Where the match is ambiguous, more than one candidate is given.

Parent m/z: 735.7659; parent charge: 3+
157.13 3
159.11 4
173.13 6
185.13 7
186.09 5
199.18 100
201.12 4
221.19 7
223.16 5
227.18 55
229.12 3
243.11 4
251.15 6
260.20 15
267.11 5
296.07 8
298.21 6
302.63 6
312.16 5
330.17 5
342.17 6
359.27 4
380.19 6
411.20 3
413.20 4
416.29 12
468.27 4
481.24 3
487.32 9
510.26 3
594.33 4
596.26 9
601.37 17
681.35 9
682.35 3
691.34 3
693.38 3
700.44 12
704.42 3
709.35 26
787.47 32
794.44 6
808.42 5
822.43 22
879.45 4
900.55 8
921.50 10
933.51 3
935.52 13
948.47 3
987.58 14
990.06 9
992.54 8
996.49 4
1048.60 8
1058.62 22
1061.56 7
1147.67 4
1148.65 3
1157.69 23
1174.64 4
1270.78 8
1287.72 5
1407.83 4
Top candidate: LLLDTLEHIVASLSVNAGVLK
Conf.: near certain
Also possible: nothing close
PTMs: none; Molecular formula: C100H173N25O30; Error: -1.0 ppm; Bonds covered: 15 of 20; Protein's organism: Echinococcus multilocularis; Precursor neutral mass: 2204.276 Da; Stretches of unproven order: D4-E7, L20-K21
Matched peaks: 260.20 [y2] | 359.27 [y3] | 416.29 [y4] | 487.32 [y5] | 601.37 [y6] | 700.44 [y7] | 787.47 [y8] | 900.55 [y9] | 987.58 [y10] | 1058.62 [y11] | 1157.69 [y12] | 1270.78 [y13] | 1407.83 [y14] | 704.42 [y14(2+)] | 933.51 [y18(2+)] | 990.06 [y19(2+)] | 227.18 [b2] | 935.52 [b8] | 468.27 [b8(2+)] | 1048.60 [b9] | 1147.67 [b10] | 1287.72 [b12-H2O] | 199.18 [a2] | 173.13 [internal-SL-CO] | 186.09 [internal-NA] | 201.12 [internal-SL] | 223.16 [internal-HI-CO] | 229.12 [internal-LD] | 243.11 [internal-NAG] | 251.15 [internal-HI] | 267.11 [internal-EH] | 312.16 [internal-LDT-H2O] | 330.17 [internal-LDT] | 380.19 [internal-LEH] | 481.24 [internal-TLEH]

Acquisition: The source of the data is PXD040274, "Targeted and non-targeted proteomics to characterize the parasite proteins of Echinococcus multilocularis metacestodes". Source species: Echinococcus multilocularis. Conditions of this sample: material: metacestode vesicle tissue; method: nanoLC C18, Q Exactive, data-dependent label-free. Proteins were cut into peptides with trypsin. Which fragmentation method? HCD.